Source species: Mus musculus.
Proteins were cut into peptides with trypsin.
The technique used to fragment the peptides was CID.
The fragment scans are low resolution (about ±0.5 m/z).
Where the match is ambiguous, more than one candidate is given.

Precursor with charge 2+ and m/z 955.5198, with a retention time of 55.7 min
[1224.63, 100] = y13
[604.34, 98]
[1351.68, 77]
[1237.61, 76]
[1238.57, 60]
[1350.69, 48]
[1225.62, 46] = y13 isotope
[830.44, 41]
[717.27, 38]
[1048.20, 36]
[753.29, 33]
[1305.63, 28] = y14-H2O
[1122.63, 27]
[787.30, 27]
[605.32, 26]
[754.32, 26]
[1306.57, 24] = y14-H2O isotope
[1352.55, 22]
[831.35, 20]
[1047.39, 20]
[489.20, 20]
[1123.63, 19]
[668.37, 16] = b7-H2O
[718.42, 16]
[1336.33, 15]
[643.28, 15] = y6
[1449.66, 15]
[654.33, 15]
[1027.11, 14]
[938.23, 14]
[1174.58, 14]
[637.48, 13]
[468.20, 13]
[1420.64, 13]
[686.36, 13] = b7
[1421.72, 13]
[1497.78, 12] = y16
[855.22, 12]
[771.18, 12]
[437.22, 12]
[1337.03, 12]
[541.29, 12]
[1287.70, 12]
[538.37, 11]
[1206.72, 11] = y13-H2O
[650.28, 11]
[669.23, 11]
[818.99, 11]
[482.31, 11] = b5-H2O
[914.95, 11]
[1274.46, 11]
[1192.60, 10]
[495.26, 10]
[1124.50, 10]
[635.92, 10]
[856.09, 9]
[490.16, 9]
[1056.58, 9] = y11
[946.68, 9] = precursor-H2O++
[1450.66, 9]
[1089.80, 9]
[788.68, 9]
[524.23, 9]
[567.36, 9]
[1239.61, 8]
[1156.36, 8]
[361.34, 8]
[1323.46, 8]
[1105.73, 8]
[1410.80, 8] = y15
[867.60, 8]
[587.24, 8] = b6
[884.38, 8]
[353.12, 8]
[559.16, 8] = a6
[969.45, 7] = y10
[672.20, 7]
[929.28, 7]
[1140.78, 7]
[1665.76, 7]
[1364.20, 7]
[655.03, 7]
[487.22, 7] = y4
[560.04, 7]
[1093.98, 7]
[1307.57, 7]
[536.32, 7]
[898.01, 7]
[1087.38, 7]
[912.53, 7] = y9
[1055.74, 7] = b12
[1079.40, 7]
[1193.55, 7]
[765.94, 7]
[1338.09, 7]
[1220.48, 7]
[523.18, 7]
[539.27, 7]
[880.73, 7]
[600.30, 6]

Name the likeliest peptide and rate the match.
ELGLSSVPASGGLVGVYNGK[+6.0201], probability 0.99

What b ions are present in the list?
b6, b7 and b12.

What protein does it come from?
Prenylcysteine oxidase 1 (Pcyox1, Q9CQF9), residues 105 to 124.

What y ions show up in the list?
y4, y6, y9, y10, y11, y13, y15 and y16.

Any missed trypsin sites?
There are none.